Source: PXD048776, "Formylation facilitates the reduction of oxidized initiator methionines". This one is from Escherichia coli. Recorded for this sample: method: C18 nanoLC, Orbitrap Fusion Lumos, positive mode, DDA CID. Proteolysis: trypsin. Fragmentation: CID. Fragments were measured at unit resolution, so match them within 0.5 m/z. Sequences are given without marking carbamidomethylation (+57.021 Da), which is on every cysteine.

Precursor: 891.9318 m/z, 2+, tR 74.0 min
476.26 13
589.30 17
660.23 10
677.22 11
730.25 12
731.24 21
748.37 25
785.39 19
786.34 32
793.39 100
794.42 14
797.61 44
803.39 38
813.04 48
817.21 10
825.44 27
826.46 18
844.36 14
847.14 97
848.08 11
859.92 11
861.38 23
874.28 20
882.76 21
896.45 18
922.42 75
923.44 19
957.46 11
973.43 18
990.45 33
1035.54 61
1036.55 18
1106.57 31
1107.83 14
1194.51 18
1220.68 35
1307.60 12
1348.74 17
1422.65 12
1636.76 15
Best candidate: SAFEQNALEGM(ox)LDTLK (0.99)
Mods: oxidation on M11
Theoretical neutral mass: 1781.8506 Da
Share of listed intensity explained: 65%
Bond coverage: 11 of 15
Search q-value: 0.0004
Source protein: Malate dehydrogenase (mdh, P61891)
Protein positions: 285-300
Specificity: one end was not made by the enzyme
Fragment ions:
476.26 13 y4+
589.30 17 y5+
660.23 10 b6-NH3+
677.22 11 b6+
730.25 12 b7-H2O+
731.24 21 b7-NH3+
748.37 25 b7+
785.39 19 unassigned
786.34 32 unassigned
793.39 100 y7+
794.42 14 y7+ M+1
797.61 44 unassigned
803.39 38 unassigned
813.04 48 y14++
817.21 10 unassigned
825.44 27 unassigned
826.46 18 unassigned
844.36 14 b8-NH3+
847.14 97 unassigned
848.08 11 unassigned
859.92 11 unassigned
861.38 23 b8+
874.28 20 unassigned
882.76 21 precursor-H2O++
896.45 18 unassigned
922.42 75 y8+
923.44 19 y8+ M+1
957.46 11 unassigned
973.43 18 b9-NH3+
990.45 33 b9+
1035.54 61 y9+
1036.55 18 y9+ M+1
1106.57 31 y10+
1107.83 14 unassigned
1194.51 18 b11+
1220.68 35 y11+
1307.60 12 b12+
1348.74 17 y12+
1422.65 12 b13+
1636.76 15 b15+